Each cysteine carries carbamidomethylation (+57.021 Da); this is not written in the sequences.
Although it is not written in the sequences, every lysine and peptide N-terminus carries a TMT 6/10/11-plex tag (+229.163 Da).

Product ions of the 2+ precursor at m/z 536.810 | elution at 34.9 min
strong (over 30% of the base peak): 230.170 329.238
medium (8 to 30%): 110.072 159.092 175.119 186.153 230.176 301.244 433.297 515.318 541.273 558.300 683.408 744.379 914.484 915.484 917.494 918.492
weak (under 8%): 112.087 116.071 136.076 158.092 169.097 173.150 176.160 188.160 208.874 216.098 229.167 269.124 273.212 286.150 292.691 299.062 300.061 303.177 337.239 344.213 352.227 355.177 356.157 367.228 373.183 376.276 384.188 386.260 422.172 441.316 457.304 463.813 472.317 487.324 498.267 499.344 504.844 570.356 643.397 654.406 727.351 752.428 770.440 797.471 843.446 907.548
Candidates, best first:
- VWPASQR, 99%
Formula: C46[13C]4H78N13[15N]O12
Calculated monoisotopic mass: 1071.6028 Da
Intensity explained: 53%
Cleavages seen: 5 of 6
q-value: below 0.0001
Protein: Ceramide transfer protein (CERT1, Q9Y5P4)
Species: Homo sapiens
Measured neutral mass: 1071.605 Da
Peak labels: Imm-R-NH3 (112.09), y1-NH3 (158.09), Imm-W (159.09), y1 (175.12), tag ion (230.17), y2-NH3 (286.15), a1 (301.24), y2 (303.18), b1 (329.24), internal WPA (355.18), y3-NH3 (373.18), internal PASQ (384.19), a2 (487.32), b2 (515.32), y5-NH3 (541.27), y5 (558.30), b4 (683.41), y6-NH3 (727.35), y6 (744.38), b5-H2O (752.43), b5 (770.44)
Apparently also in the isolation window: VVASGPGLEHGK (3+, m/z 536.99): y1 (376.28), y2 (433.30), b3 (499.34), y3 (570.36), b5 (643.40), b7 (797.47)

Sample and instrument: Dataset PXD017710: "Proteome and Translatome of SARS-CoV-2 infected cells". Material from Homo sapiens was analysed. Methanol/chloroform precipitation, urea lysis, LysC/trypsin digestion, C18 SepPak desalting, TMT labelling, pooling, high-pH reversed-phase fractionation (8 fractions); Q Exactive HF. Sample details: run type: fraction series; material: cells; fraction: 7. Enzymatic digestion was performed using trypsin. Which instrument and fragmentation? Q Exactive HF and HCD.